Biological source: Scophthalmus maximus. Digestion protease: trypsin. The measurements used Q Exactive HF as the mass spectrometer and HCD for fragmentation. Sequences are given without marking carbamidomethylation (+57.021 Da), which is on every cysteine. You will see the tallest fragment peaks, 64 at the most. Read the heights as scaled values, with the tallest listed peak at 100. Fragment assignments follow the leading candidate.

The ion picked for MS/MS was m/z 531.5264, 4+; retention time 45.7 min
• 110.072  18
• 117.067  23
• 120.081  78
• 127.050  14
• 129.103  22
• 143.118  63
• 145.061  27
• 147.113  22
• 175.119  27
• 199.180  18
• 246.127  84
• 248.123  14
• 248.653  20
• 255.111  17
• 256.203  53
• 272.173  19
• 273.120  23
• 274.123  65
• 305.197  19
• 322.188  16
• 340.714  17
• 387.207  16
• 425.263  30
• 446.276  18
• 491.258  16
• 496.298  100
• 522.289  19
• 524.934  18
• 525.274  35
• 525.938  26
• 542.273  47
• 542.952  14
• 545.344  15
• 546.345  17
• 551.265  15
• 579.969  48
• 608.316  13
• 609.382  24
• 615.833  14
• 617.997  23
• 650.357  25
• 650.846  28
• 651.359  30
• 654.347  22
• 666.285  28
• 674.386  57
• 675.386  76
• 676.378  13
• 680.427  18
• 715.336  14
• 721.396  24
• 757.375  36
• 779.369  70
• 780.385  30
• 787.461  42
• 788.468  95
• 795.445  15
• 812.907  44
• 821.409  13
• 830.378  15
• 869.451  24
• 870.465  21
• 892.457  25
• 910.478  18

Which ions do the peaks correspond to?
m/z 175.119: y(1) +R
m/z 425.263: y(3) +HL
m/z 496.298: y(4) +A
m/z 248.653: y(4)²⁺
m/z 609.382: y(5) +I
m/z 305.197: y(5)²⁺
m/z 680.427: y(6) +A
m/z 340.714: y(6)²⁺
m/z 795.445: y(7) +D
m/z 910.478: y(8) +D
m/z 812.907: y(14)²⁺
m/z 542.273: y(14)³⁺
m/z 869.451: y(15)²⁺ +L
m/z 579.969: y(15)³⁺
m/z 145.061: b(2) +GS
m/z 273.120: b(3) +Q
m/z 892.457: y(8)-H2O
m/z 127.050: b(2)-H2O
m/z 255.111: b(3)-H2O
m/z 117.067: a(2)
m/z 322.188: int IAH
m/z 110.072: immonium H

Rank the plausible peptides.
GSQLLSNRDEIDDAIAHLR (confidence 99%)
Likely also present: CLIEVLASR [z=2] - b(2) 274.123, b(3) 387.207, y(4) 446.276, y(5) 545.344, y(6) 674.386